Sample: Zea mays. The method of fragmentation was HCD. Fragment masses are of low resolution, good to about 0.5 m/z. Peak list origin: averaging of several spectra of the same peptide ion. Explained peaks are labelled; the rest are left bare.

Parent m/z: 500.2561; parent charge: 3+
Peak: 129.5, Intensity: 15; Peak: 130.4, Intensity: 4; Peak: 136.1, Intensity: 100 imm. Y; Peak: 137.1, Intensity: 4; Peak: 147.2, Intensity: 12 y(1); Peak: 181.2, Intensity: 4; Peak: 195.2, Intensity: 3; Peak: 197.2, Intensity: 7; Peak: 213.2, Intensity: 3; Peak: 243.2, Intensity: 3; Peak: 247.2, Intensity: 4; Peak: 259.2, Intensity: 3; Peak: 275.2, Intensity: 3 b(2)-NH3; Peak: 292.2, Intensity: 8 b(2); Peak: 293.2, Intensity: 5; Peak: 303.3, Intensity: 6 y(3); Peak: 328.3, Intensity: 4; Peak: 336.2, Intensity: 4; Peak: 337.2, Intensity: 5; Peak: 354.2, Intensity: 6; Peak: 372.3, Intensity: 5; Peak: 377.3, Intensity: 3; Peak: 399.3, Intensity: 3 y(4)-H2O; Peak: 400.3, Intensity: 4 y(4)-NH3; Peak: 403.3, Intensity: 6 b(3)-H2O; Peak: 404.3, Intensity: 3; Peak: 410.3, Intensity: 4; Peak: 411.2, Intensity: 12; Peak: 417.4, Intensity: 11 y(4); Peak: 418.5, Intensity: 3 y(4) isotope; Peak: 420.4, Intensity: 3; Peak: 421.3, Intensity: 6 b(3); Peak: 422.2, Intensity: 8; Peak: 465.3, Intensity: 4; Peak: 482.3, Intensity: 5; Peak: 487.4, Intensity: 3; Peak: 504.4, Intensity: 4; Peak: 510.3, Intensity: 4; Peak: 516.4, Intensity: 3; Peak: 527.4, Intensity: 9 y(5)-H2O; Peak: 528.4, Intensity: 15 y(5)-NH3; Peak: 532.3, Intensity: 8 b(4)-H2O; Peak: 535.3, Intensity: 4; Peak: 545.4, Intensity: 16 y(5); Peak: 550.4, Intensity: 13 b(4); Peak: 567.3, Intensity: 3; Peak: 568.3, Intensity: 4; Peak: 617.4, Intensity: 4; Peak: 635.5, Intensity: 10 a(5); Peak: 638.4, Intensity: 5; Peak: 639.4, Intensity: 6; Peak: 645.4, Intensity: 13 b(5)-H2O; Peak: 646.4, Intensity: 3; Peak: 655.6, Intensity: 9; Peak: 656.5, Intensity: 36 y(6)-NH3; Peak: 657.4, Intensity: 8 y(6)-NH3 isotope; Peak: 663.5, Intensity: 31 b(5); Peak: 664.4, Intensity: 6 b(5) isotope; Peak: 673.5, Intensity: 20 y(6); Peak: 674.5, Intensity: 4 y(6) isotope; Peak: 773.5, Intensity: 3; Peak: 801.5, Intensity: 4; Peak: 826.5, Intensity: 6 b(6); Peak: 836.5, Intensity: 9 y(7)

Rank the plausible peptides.
1) KYEELYQQNGVK, 99%

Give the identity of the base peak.
Identity of m/z 136.1: imm. Y - the immonium ion of tyrosine.

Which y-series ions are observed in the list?
y1, y3, y4, y5, y6 and y7.